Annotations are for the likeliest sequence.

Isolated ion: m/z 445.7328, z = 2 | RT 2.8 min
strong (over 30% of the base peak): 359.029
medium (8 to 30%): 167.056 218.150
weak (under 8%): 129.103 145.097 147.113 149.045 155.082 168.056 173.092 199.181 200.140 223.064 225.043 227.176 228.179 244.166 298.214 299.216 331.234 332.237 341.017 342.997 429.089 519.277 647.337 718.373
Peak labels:
- 129.103: y1-H2O
- 145.097: a2
- 147.113: y1
- 155.082: b2-H2O
- 173.092: b2
- 244.166: y2
- 519.277: y5
- 647.337: y7
- 718.373: y8
Leading candidate: ATAGASTSPK
Confidence: 90%
Monoisotopic mass: 889.4505 Da; Precursor mass error: +0.6 ppm; Intensity explained: 14%; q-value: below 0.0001; Protein match: Polysaccharide deacetylase (Moth_1858, Q2RHD1); Taxon: Moorella thermoacetica; Observed mass: 889.451 Da; Order taken from the database: A1-T2, G4-A5, S6-S8

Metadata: Sampled organism(s): Moorella thermoacetica ATCC 39073. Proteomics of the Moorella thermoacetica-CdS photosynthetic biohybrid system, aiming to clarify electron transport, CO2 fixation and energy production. Sample conditions: strain: ATCC 39073. The enzyme used for digestion was trypsin. The mass spectrometer used was Orbitrap Fusion Lumos, with HCD as the fragmentation method.